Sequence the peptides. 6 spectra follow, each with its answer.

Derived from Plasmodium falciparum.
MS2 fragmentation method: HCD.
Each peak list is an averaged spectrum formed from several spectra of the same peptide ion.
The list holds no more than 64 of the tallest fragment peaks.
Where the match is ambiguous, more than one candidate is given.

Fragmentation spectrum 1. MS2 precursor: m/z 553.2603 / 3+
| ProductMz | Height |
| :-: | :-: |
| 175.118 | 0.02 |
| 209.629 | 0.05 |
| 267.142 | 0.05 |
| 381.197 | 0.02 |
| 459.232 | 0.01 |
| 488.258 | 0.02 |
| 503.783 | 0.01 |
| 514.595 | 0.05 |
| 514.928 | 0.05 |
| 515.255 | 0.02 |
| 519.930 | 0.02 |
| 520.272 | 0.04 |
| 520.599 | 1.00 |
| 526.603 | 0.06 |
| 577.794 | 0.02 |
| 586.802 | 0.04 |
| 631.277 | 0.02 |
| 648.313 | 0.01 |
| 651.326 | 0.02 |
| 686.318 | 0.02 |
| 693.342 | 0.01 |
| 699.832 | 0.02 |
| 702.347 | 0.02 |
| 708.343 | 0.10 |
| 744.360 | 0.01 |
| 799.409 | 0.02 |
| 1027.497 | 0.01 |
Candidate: (itraq4)-NEAGS(ph)TILDDSRR
Estimated probability: 90%
Alternatives: (itraq4)-NEAGST(ph)ILDDSRR [5%]
These differ only in where the modification sits.
Residues the ladder does not order: N1-A3, G4-S5, T6-I7, L8-D9, S11-R12
Interpreted peaks, assuming the first: 175.118 y1 +R, 209.629 y3^2 +SR, 267.142 y4^2 +D, 381.197 y6^2 +LD, 488.258 y8^2 +TI, 459.232 b3 +(itraq4)-NEA, 631.277 y5-NH3, 744.360 y6-NH3, 586.802 y11-H3PO4^2, 651.326 y12-H3PO4^2, 686.318 b6-H3PO4, 799.409 b7-H3PO4, 693.342 b12-H3PO4^2, 520.599 prec-H3PO4^3

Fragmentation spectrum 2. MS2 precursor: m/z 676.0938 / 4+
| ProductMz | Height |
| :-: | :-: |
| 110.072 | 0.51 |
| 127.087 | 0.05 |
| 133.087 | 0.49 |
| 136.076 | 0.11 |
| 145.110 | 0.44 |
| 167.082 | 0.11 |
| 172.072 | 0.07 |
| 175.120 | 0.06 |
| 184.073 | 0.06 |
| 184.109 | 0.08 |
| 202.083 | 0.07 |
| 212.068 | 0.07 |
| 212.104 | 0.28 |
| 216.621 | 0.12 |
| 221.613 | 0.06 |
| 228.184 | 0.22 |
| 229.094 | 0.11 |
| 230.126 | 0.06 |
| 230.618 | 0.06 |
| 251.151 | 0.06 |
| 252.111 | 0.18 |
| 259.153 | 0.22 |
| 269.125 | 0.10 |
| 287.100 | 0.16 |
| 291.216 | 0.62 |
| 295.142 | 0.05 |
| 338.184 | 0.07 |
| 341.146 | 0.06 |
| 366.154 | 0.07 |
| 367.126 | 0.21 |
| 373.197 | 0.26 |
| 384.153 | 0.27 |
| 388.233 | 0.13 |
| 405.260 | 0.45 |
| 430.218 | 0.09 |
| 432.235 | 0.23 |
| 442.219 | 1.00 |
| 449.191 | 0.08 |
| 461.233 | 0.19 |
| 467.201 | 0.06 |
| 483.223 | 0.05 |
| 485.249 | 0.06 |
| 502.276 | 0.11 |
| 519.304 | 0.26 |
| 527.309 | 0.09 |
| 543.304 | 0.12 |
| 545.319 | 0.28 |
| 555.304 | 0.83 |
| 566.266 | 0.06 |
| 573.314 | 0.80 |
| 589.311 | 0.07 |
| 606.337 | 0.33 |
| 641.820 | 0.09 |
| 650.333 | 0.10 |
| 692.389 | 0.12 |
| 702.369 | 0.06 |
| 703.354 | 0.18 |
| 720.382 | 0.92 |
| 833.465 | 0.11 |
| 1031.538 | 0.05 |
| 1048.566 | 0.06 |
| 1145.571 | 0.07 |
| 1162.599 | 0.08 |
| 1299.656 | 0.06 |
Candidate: (itraq4)-NNSIFPNGDVSIHNNTLNSNNK(itraq4)
Estimated probability: 99%
Residues the ladder does not order: S3-I4, P6-I12, N14-T16, L17-N18
Interpreted peaks: 291.216 y1 +K(itraq4), 405.260 y2 +N, 519.304 y3 +N, 606.337 y4 +S, 833.465 y6 +LN, 1162.599 y9 +NNT, 1299.656 y10 +H, 650.333 y10^2, 259.153 b1 +(itraq4)-N, 373.197 b2 +N, 573.314 b4 +SI, 720.382 b5 +F, 388.233 y2-NH3, 502.276 y3-NH3, 589.311 y4-NH3, 1031.538 y8-NH3, 1145.571 y9-NH3, 641.820 y10-NH3^2, 442.219 b3-H2O, 555.304 b4-H2O, 702.369 b5-H2O, 703.354 b5-NH3, 432.235 a3, 545.319 a4, 692.389 a5, 172.072 internal NG, 184.073 internal NS-H2O, 184.109 internal PN-CO, 202.083 internal NS, 212.104 internal PN, 229.094 internal NN, 251.151 internal IH, 252.111 internal HN, 269.125 internal PNG, 287.100 internal NGD, 338.184 internal SIH, 366.154 internal HNN, 384.153 internal PNGD, 467.201 internal HNNT, 483.223 internal PNGDV, 110.072 imm(H), 145.110 tag ion

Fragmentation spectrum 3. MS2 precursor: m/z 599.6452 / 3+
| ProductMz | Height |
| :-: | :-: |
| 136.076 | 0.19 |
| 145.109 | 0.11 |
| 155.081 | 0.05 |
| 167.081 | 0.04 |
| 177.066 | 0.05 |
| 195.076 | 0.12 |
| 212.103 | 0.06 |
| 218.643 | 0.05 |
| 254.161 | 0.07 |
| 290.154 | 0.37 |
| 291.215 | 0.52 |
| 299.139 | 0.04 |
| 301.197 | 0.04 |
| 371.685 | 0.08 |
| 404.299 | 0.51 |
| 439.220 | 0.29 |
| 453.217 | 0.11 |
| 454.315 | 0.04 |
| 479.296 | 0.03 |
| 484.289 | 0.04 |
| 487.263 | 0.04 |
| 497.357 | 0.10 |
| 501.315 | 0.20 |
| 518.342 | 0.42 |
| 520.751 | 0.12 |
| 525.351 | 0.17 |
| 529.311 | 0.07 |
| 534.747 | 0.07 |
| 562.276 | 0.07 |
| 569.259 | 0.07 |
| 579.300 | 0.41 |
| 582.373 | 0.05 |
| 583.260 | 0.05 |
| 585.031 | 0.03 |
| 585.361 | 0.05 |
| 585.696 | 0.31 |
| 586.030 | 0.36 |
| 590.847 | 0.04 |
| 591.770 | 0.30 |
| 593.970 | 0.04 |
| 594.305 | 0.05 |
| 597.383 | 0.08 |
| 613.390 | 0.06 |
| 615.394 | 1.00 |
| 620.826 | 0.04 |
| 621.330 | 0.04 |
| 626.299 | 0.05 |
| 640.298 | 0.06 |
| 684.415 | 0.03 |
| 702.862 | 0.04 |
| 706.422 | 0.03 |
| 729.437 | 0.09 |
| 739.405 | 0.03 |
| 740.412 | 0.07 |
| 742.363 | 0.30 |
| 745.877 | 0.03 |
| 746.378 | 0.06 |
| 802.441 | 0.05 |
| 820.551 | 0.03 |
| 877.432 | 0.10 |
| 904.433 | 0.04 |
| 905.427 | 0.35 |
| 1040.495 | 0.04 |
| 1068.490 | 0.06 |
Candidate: (itraq4)-RYDYYYNPNIK(itraq4)
Estimated probability: 99%
Residues the ladder does not order: R1-D3
Interpreted peaks: 291.215 y1 +K(itraq4), 404.299 y2 +I, 518.342 y3 +N, 615.394 y4 +P, 729.437 y5 +N, 579.300 b3 +(itraq4)-RYD, 290.154 b3^2, 742.363 b4 +Y, 371.685 b4^2, 905.427 b5 +Y, 453.217 b5^2, 1068.490 b6 +Y, 534.747 b6^2, 591.770 b7^2 +N, 640.298 b8^2 +P, 501.315 y3-NH3, 597.383 y4-H2O, 562.276 b3-NH3, 583.260 b7-NH3^2, 877.432 a5, 1040.495 a6, 593.970 prec-NH3^3, 212.103 internal NP, 136.076 imm(Y), 145.109 tag ion, 594.305 prec-NH3^3 iso1

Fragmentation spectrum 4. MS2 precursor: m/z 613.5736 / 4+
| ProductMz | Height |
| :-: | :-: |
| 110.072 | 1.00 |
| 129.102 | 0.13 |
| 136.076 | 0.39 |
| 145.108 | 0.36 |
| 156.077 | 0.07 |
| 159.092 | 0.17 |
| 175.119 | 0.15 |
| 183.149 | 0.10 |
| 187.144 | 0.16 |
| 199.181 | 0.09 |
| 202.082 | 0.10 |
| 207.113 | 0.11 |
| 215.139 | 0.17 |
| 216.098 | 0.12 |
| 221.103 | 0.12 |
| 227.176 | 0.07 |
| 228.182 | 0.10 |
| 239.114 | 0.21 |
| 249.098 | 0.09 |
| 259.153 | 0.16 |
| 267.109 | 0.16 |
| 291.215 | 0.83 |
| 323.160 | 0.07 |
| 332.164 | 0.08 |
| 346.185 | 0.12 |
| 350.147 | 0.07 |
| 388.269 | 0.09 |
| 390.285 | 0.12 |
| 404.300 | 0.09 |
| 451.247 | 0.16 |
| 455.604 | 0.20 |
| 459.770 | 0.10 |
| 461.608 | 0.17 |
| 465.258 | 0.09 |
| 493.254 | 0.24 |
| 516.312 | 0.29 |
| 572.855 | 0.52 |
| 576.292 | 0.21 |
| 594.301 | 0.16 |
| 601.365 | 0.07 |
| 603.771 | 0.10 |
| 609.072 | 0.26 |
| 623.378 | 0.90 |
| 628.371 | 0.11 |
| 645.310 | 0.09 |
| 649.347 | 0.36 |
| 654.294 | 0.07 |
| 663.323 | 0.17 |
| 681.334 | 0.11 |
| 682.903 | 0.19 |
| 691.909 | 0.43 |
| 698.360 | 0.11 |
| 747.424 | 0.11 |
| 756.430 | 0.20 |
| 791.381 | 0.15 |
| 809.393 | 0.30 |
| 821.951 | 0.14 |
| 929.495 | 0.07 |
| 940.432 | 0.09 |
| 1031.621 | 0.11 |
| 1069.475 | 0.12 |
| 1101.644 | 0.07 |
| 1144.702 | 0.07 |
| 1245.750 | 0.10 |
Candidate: (itraq4)-NSFTSQMEHTILLRPTC(cam)K(itraq4)
Estimated probability: 99%
Residues the ladder does not order: L13-R14, P15-T16
Interpreted peaks: 291.215 y1 +K(itraq4), 451.247 y2 +C(cam), 649.347 y4 +PT, 459.770 y6^2 +LR, 1031.621 y7 +L, 516.312 y7^2, 1144.702 y8 +I, 572.855 y8^2, 1245.750 y9 +T, 623.378 y9^2, 691.909 y10^2 +H, 461.608 y10^3, 756.430 y11^2 +E, 821.951 y12^2 +M, 929.495 y14^2 +SQ, 259.153 b1 +(itraq4)-N, 346.185 b2 +S, 493.254 b3 +F, 594.301 b4 +T, 681.334 b5 +S, 809.393 b6 +Q, 940.432 b7 +M, 1069.475 b8 +E, 603.771 b9^2 +H, 654.294 b10^2 +T, 682.903 y10-H2O^2, 747.424 y11-H2O^2, 576.292 b4-H2O, 663.323 b5-H2O, 791.381 b6-H2O, 465.258 a3, 609.072 prec-H2O^4, 187.144 internal TI-CO, 199.181 internal IL-CO, 215.139 internal TI, 216.098 internal SQ, 221.103 internal HT-H2O, 227.176 internal IL, 239.114 internal HT, 249.098 internal EH-H2O, 267.109 internal EH, 110.072 imm(H), 145.108 tag ion

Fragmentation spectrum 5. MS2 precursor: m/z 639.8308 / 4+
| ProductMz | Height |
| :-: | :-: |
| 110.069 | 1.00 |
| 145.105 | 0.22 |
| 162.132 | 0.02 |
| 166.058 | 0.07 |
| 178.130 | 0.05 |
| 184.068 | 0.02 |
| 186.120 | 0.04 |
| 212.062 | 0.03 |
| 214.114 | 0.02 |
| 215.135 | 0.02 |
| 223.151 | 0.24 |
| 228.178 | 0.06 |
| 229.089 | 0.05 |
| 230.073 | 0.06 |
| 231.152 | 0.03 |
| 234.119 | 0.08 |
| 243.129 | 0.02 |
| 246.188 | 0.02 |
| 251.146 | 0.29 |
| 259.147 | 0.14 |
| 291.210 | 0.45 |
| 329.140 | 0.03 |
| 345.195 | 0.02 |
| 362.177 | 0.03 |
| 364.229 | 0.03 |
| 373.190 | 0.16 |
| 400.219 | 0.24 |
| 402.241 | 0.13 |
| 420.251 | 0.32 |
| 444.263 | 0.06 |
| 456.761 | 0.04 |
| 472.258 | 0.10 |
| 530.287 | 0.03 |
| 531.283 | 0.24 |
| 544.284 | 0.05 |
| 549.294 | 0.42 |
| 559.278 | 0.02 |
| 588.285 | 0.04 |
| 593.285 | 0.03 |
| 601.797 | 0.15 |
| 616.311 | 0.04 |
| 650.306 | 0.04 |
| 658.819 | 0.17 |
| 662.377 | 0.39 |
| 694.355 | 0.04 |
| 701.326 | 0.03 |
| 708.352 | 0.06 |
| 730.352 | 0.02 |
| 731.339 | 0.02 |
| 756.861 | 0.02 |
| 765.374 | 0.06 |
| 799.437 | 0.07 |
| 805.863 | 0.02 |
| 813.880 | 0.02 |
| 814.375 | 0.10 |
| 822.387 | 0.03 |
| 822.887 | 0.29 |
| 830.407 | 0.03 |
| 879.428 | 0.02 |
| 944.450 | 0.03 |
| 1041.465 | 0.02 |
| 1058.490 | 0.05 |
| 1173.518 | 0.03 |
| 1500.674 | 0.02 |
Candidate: (itraq4)-NNVDNNK(itraq4)DNVNDLHIEEK(itraq4)
Estimated probability: 99%
Residues the ladder does not order: D4-N5, N6-K7
Interpreted peaks: 291.210 y1 +K(itraq4), 420.251 y2 +E, 549.294 y3 +E, 662.377 y4 +I, 799.437 y5 +H, 400.219 y5^2, 456.761 y6^2 +L, 259.147 b1 +(itraq4)-N, 373.190 b2 +N, 472.258 b3 +V, 701.326 b5 +DN, 544.284 b7^2 +NK(itraq4), 601.797 b8^2 +D, 658.819 b9^2 +N, 708.352 b10^2 +V, 765.374 b11^2 +N, 822.887 b12^2 +D, 879.428 b13^2 +L, 402.241 y2-H2O, 531.283 y3-H2O, 593.285 b8-NH3^2, 650.306 b9-NH3^2, 756.861 b11-NH3^2, 813.880 b12-H2O^2, 814.375 b12-NH3^2, 231.152 a1, 345.195 a2, 444.263 a3, 186.120 internal NV-CO, 214.114 internal NV, 215.135 internal IE-CO, 223.151 internal LH-CO, 229.089 internal NN, 230.073 internal DN, 243.129 internal IE, 251.146 internal LH, 329.140 internal NVD, 364.229 internal LHI, 616.311 internal DNNK(itraq4), 110.069 imm(H), 145.105 tag ion

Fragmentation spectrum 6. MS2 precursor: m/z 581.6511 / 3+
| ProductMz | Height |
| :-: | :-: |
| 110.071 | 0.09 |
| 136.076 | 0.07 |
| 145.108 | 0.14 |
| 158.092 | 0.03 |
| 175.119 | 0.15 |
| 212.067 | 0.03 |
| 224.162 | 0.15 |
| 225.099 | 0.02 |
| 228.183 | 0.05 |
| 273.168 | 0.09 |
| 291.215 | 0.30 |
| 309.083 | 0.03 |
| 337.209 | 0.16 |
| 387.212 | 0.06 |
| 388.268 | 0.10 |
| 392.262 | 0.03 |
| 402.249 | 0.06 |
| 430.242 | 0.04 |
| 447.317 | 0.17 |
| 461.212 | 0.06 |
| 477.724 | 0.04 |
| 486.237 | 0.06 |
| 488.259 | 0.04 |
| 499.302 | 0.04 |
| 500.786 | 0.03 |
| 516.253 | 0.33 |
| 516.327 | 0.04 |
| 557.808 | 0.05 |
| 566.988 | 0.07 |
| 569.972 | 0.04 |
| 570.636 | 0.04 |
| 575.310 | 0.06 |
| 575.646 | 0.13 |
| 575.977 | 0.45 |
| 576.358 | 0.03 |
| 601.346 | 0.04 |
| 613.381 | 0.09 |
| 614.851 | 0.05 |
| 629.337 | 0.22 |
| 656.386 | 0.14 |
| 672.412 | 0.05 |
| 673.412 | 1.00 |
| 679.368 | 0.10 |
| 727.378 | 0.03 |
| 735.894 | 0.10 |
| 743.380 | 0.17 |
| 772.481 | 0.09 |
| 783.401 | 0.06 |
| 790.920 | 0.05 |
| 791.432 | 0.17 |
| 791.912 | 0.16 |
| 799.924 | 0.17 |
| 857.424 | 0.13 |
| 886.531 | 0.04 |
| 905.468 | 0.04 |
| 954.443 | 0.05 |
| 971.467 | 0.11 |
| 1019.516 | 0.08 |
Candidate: (itraq4)-QNEINNNVPEK(itraq4)R
Estimated probability: 99%
Residues the ladder does not order: none
Interpreted peaks: 175.119 y1 +R, 447.317 y2 +K(itraq4), 224.162 y2^2, 576.358 y3 +E, 673.412 y4 +P, 337.209 y4^2, 772.481 y5 +V, 886.531 y6 +N, 500.786 y7^2 +N, 557.808 y8^2 +N, 735.894 y11^2 +NEI, 273.168 b1 +(itraq4)-Q, 387.212 b2 +N, 516.253 b3 +E, 629.337 b4 +I, 743.380 b5 +N, 857.424 b6 +N, 971.467 b7 +N, 158.092 y1-NH3, 656.386 y4-NH3, 727.378 y11-NH3^2, 954.443 b7-NH3, 488.259 a3, 601.346 a4, 575.646 prec-H2O^3, 575.977 prec-NH3^3, 402.249 internal EK(itraq4), 499.302 internal PEK(itraq4), 145.108 tag ion